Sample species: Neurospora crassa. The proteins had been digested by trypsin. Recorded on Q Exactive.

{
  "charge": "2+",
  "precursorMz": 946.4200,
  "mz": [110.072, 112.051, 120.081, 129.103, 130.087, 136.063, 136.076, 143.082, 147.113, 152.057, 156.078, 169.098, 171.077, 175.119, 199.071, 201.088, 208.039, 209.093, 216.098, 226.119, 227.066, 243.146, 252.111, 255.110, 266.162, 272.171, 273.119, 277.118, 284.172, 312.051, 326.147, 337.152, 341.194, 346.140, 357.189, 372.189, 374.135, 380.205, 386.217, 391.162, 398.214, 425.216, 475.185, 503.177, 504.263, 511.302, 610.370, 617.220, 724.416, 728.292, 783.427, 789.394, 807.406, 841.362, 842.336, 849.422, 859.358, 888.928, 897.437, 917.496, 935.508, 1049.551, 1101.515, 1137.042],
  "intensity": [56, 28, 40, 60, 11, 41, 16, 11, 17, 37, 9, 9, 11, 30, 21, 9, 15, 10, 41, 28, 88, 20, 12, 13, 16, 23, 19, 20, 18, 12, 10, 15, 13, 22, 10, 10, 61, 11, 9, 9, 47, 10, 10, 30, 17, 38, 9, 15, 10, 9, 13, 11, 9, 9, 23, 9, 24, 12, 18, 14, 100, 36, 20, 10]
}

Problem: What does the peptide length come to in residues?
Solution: Residues: 16.

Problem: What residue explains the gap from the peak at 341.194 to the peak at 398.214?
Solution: They sit 57.020 apart, and that matches glycine (G) (residue mass 57.021).

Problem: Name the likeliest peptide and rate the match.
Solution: [Acetyl]-S[Phospho]DFENKNPNNVLGGHK
Chance of being right: 0.99

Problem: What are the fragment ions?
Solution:
mz,ion
110.072,immonium H
120.081,immonium F
129.103,y1-H2O
130.087,y1-NH3
147.113,y1
227.066,b2-H3PO4
243.146,internal-NK
252.111,internal-GGH
266.162,y2-H2O
277.118,internal-FE
284.172,y2
326.147,internal-NPN
341.194,y3
357.189,internal-NKN
372.189,internal-ENK
374.135,b3-H3PO4
380.205,y4-H2O
391.162,internal-FEN
398.214,y4
425.216,internal-PNNV
503.177,b4-H3PO4
511.302,y5
610.370,y6
617.220,b5-H3PO4
724.416,y7
859.358,b7-H3PO4
897.437,parent-H3PO4++
935.508,y9
1049.551,y10